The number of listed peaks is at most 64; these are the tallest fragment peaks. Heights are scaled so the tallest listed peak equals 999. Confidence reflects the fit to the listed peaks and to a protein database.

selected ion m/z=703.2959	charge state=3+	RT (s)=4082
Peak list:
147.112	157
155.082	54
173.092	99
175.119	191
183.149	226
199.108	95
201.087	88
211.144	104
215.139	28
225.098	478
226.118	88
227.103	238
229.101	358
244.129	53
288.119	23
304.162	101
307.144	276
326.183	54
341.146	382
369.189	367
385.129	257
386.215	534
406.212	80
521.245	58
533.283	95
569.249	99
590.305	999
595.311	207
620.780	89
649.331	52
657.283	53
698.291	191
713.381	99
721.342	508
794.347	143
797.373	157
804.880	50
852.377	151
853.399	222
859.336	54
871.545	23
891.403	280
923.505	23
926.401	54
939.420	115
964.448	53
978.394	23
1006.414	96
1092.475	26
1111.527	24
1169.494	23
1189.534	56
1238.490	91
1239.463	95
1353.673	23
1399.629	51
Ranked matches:
1) GSNFNHSDFYSMMGFPGGR [very high, 99%]
Mods: none | Formula: C92H126N26O28S2 | Intensity explained: 39% | Backbone bonds with an ion: 10 of 18 | Precursor neutral mass: 2106.866 Da | Stretches of unproven order: G1-H6, S7-D8, P16-G18
Marked peaks:
m/z 175.12: y(1)+
m/z 386.22: y(4)+
m/z 533.28: y(5)+
m/z 590.31: y(6)+
m/z 721.34: y(7)+
m/z 852.38: y(8)+
m/z 939.42: y(9)+
m/z 657.28: b(6)+
m/z 859.34: b(8)+
m/z 1006.41: b(9)+
m/z 369.19: y(4)-NH3+
m/z 1238.49: b(11)-H2O+
m/z 1239.46: b(11)-NH3+
Looks chimeric with: SHC(cam)IAEVEKDAIPENLPPLTADFAEDKDVC(cam)K, charge 5, m/z 703.14; its peaks: y(1)+ 147.11, b(2)+ 225.10, y(2)+ 307.14, b(3)+ 385.13, y(3)+ 406.21, b(5)+ 569.25, y(5)+ 649.33, b(6)+ 698.29, b(8)+ 926.40, y(8)+ 964.45

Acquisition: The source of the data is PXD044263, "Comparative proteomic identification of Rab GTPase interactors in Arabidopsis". In terms of species, the sample is from Arabidopsis thaliana. Sample details: strain: Col-0; material: roots; treatment: naphthyl acetic acid; dose: 5 µM; time: 3 days after treatment (17 days growth); medium: 0.3x Murashige and Skoog, 1% sucrose, liquid; extract: anti-GFP co-immunoprecipitation of crosslinked microsomes. The enzyme used for digestion was trypsin. Measured on Q Exactive.